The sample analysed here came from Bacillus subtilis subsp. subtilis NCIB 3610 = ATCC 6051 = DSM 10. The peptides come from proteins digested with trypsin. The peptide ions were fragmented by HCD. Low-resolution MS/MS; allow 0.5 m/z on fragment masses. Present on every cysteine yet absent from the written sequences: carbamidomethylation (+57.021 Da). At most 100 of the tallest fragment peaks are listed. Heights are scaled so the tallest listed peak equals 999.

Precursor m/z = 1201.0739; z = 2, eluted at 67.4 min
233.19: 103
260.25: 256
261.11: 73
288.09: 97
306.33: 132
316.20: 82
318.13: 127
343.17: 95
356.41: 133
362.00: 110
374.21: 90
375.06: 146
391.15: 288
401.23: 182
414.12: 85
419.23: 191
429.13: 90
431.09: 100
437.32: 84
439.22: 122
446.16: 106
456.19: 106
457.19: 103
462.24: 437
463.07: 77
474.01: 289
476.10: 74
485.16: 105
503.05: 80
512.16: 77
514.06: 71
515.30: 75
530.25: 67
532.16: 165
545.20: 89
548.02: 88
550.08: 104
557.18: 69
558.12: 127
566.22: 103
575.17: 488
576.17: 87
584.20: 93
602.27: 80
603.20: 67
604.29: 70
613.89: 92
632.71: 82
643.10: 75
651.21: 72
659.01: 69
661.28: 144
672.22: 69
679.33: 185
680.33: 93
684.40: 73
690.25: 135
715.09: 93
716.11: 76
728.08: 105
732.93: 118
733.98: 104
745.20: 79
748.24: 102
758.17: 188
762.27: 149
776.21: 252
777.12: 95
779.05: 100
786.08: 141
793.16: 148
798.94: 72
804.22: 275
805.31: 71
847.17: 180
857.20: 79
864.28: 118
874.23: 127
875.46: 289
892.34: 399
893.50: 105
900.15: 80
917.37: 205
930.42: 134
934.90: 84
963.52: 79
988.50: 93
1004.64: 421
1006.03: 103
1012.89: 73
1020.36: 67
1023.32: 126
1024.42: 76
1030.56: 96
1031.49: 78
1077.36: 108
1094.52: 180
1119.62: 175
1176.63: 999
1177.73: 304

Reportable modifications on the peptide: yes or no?
Nope.

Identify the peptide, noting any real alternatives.
LGFTMENVMAMGDSLNDIAMIK [near certain]

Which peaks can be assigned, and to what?
260.25 y2, 318.13 b3, 374.21 y3-NH3, 391.15 y3, 401.23 b4-H2O, 419.23 b4, 462.24 y4, 463.07 y4 isotope, 532.16 b5-H2O, 550.08 b5, 575.17 y5, 576.17 y5 isotope, 651.21 a6, 661.28 b6-H2O, 672.22 y6-H2O, 679.33 b6, 680.33 b6 isotope, 690.25 y6, 776.21 b7-NH3, 777.12 b7-NH3 isotope, 793.16 b7, 804.22 y7, 805.31 y7 isotope, 875.46 b8-NH3, 892.34 b8, 893.50 b8 isotope, 917.37 y8, 1004.64 y9, 1023.32 b9, 1024.42 b9 isotope, 1077.36 b10-NH3, 1094.52 b10, 1119.62 y10, 1176.63 y11, 1177.73 y11 isotope

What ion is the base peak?
Ion y11 is the peak at m/z 1176.63: the last 11 residues (GDSLNDIAMIK), charge 1+.

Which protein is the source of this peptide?
5-amino-6-(5-phospho-D-ribitylamino)uracil phosphatase YcsE (ycsE, P42962), residues 188 to 209.